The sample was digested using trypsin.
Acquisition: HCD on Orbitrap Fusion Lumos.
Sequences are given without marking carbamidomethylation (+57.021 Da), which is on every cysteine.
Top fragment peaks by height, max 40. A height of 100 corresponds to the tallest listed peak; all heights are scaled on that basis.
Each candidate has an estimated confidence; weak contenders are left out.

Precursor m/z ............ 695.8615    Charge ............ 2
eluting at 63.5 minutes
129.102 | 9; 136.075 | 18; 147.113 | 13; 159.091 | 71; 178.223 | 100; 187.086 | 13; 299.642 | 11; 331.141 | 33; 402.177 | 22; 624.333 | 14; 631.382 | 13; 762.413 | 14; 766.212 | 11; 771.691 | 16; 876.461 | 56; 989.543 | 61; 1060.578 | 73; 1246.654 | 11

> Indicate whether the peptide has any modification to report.
Yes, this peptide carries a diglycine remnant of ubiquitin on K8.

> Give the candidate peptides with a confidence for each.
SGWALNMK(+114.04)ELK (99%)

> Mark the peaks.
147.113 = y1, 631.382 = y4, 762.413 = y5, 876.461 = y6, 989.543 = y7, 1060.578 = y8, 1246.654 = y9, 331.141 = b3, 402.177 = b4, 129.102 = y1-18, 159.091 = imm(W)

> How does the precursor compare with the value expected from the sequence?
The calculated m/z comes out at 695.8610, for an error of +0.7 ppm.

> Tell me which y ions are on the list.
y1, y4, y5, y6, y7, y8 and y9.

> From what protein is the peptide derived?
Tyrosine-protein kinase CSK (CSK, P41240), residues 186 to 196.